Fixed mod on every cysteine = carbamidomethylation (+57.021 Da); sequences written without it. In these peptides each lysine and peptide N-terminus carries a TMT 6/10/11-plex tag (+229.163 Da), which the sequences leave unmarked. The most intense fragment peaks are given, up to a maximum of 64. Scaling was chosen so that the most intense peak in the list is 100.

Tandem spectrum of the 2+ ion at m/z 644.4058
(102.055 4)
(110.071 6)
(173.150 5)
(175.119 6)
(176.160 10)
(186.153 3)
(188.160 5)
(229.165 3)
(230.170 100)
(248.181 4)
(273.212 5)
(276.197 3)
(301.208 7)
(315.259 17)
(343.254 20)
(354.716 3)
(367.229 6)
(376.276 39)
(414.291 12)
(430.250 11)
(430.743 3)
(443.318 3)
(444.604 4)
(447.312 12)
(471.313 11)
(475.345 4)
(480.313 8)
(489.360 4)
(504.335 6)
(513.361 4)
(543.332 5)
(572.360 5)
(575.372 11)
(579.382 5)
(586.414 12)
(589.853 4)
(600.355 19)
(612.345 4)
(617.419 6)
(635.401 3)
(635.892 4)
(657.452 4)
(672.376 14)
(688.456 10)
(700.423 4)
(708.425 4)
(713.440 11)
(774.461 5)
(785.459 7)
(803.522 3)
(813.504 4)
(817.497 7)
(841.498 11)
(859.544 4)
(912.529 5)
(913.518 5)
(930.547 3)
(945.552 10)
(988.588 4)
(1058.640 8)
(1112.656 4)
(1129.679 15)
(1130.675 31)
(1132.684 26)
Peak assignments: intact tag = 230.170 | y1+ = 376.276 | b1+ = 343.254 | b3+ = 600.355 | a1+ = 315.259 | y2+ = 447.312 | b5+ = 841.498 | b2+ = 471.313 | y3+ = 575.372 | b4+ = 713.440 | y6+ = 945.552 | y4+ = 688.456 | y5+ = 817.497 | a3+ = 572.360 | b6+ = 912.529 | precursor-NH3++ = 635.892 | E immonium = 102.055 | a5+ = 813.504 | a2+ = 443.318 | precursor-H2O++ = 635.401
Best hit: LQELQAK
Posterior probability: 99%
Calculated mass: 1286.7964 Da
Precursor mass error: +0.5 ppm
Explained intensity: 51%
Bonds covered: 6 of 6
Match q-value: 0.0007
From protein: Putative E3 ubiquitin-protein ligase UBR7 (Ubr7, F7F1G3)
Location: 308-314
Order not shown by the fragments: none

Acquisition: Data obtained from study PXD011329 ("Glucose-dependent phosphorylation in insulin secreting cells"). The sample was obtained from Rattus norvegicus. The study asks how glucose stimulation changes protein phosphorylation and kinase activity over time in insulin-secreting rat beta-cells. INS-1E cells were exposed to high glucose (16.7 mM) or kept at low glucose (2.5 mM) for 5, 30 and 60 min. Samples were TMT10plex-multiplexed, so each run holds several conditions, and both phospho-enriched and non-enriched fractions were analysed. Experimental condition: strain: INS-1E; material: cell lysate; medium: Krebs-Ringer bicarbonate HEPES buffer; multiplexed conditions: high glucose 16.7 mM and low glucose 2.5 mM at 5, 30 and 60 min. The proteins underwent trypsin digestion. Acquisition was done on LTQ Orbitrap Elite.